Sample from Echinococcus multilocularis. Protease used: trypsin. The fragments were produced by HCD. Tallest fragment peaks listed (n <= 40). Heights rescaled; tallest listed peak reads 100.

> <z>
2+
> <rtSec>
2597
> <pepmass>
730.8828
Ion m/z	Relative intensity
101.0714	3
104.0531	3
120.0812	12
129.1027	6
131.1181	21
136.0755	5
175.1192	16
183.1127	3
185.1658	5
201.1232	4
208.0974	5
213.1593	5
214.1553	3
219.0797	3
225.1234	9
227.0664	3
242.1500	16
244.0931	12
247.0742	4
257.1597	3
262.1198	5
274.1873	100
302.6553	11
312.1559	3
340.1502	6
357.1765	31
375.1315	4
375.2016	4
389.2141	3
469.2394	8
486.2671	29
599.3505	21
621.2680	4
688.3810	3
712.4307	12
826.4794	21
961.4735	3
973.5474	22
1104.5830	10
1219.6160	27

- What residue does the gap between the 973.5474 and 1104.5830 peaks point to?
  Measured gap 131.0356 versus residue mass 131.0405: a match to methionine (M).

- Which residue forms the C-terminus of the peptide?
  Arginine, symbol R.

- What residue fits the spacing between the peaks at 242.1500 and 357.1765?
  Between the peaks lies a gap of 115.0265, matching aspartate (D), for which the residue mass is 115.0269.

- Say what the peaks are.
  175.12 [y1 +R] | 274.19 [y2 +V] | 389.21 [y3 +D] | 486.27 [y4 +P] | 599.35 [y5 +L] | 712.43 [y6 +L] | 826.48 [y7 +N] | 973.55 [y8 +F] | 1104.58 [y9 +M] | 1219.62 [y10 +D] | 242.15 [b2 +LQ] | 357.18 [b3 +D] | 257.16 [y2-NH3] | 469.24 [y4-NH3] | 225.12 [b2-NH3] | 340.15 [b3-NH3] | 214.16 [a2] | 219.08 [internal DM-CO] | 244.09 [internal QD] | 247.07 [internal DM] | 262.12 [internal FN] | 312.16 [internal PDV] | 375.13 [internal QDM] | 375.20 [internal FNL] | 101.07 [immonium Q] | 104.05 [immonium M] | 120.08 [immonium F]

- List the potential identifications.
  LQDMFNLLPDVR
Estimated confidence: 99%